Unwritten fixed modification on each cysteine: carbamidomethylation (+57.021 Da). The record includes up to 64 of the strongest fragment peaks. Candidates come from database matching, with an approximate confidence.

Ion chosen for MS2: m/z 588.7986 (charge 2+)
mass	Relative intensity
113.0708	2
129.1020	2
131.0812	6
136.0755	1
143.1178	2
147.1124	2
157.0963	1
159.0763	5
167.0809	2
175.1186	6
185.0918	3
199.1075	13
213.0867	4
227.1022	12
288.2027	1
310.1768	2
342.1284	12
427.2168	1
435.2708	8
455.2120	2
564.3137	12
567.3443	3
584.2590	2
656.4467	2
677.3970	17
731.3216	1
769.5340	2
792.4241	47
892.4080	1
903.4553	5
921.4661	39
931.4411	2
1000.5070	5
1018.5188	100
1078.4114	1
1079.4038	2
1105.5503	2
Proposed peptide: ASPEDLEFIR (firm, 99%)
Modified residues: none
Molecular formula: C52H81N13O18
Calculated mass: 1175.5823 Da
Explained intensity: 91%
Measured neutral mass: 1175.583 Da
Order not fixed by the main ion series: none
Fragment ions: 175.1186 = y1; 288.2027 = y2; 435.2708 = y3; 564.3137 = y4; 677.3970 = y5; 792.4241 = y6; 921.4661 = y7; 1018.5188 = y8; 1105.5503 = y9; 159.0763 = b2; 903.4553 = y7-H2O; 1000.5070 = y8-H2O; 131.0812 = a2; 157.0963 = int SP-CO; 167.0809 = int SP-H2O; 185.0918 = int SP; 199.1075 = int PE-CO; 227.1022 = int PE; 342.1284 = int PED; 455.2120 = int PEDL; 584.2590 = int PEDLE; 731.3216 = int PEDLEF

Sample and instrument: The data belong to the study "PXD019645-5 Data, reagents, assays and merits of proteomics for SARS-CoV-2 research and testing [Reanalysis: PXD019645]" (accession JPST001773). The digestion used trypsin. The experiment used Orbitrap Fusion Lumos as its mass spectrometer.